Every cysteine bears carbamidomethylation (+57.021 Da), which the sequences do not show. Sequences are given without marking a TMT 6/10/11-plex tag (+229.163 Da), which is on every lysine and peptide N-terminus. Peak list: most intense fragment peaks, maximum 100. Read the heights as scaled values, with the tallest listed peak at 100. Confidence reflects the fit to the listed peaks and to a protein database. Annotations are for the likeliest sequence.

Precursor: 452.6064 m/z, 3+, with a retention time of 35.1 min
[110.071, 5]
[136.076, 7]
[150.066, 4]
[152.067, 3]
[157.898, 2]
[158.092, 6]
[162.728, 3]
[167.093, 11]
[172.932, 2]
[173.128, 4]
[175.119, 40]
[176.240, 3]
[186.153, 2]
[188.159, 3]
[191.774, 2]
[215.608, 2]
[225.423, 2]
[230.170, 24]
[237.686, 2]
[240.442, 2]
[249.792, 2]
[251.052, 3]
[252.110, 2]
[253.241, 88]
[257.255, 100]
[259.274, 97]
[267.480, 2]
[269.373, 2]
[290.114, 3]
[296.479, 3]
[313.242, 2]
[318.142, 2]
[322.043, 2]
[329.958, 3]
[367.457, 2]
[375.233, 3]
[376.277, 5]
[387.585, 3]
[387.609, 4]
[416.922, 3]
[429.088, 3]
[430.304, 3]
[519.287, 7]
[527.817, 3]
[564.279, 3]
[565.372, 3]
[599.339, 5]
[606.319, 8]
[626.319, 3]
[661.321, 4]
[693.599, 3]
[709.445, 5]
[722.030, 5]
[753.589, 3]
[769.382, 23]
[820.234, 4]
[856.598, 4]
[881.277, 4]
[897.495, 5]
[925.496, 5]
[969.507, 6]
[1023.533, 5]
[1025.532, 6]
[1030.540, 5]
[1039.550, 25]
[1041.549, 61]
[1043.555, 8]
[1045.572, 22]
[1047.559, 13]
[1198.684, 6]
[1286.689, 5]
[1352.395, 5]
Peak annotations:
136.076 immonium Y
158.092 y1-NH3+
175.119 y1+
230.170 whole tag
375.233 y3+
519.287 y5+
606.319 y6+
769.382 y7+
Likeliest peptide: KYSGSTVR
Estimated confidence: fairly confident
Molecular formula: C54[13C]8H104N14[15N]2O17
Calculated mass: 1354.7974 Da
Cleavages seen: 5 of 7
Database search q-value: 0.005
Order not fixed by the main ion series: G4-S5, T6-V7

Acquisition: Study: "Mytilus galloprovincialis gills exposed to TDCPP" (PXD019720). Sample organism: Mytilus galloprovincialis. Conditions of this sample: run type: fraction series; material: gills; mixed conditions: control, solvent control (acetone) and TDCPP 10 µg/L at 7 and 28 days; extract: high pH reversed-phase peptide fraction; fraction: fraction 7. The protease used was trypsin. What were the spectra measured on? LTQ Orbitrap Elite.